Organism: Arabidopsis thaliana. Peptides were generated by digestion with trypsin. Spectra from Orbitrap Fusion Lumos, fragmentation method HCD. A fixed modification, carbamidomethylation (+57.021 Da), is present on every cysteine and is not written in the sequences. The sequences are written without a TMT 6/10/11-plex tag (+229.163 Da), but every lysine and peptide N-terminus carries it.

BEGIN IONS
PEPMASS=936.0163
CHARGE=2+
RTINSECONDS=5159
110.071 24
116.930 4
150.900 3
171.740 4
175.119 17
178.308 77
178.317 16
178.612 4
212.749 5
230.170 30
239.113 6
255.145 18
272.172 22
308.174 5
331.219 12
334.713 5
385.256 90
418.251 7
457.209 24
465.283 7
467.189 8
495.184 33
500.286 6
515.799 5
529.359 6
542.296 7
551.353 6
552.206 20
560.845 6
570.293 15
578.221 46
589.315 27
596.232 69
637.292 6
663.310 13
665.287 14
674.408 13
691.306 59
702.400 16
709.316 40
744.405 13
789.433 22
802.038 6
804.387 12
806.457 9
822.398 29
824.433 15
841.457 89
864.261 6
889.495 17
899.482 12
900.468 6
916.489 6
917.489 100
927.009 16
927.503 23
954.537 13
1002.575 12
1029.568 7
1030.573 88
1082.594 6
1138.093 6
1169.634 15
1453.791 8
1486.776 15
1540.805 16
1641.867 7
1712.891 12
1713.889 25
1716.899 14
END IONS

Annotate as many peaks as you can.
{"y1": 175.119, "y2": 272.172, "y3": 385.256, "y4": 500.286, "y6": 744.405, "y7": 841.457, "y8": 954.537, "y9": 1082.594, "y10": 1169.634, "y13": 1453.791, "y14": 1540.805, "b1": 331.219, "b2": 418.251, "b4": 589.315, "b5": 702.400, "b6": 789.433, "b7": 917.489, "b8": 1030.573, "b12": 1486.776, "y2-NH3": 255.145, "y7-NH3": 824.433, "b7-H2O": 899.482, "b7-NH3": 900.468, "a5": 674.408, "a7": 889.495, "a8": 1002.575, "precursor-H2O 2+": 927.009, "precursor-NH3 2+": 927.503, "int PPFD": 457.209, "int PPFDI": 570.293, "tag ion": 230.170}

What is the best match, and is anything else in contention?
TSGNLSQIPPFDIPR
Match probability: 0.99

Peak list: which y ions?
y1, y2, y3, y4, y6, y7, y8, y9, y10, y13 and y14.

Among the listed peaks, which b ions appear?
b1, b2, b4, b5, b6, b7, b8 and b12.

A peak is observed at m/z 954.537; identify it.
What appears at m/z 954.537 is y8, namely the last 8 residues (IPPFDIPR), charge 1+.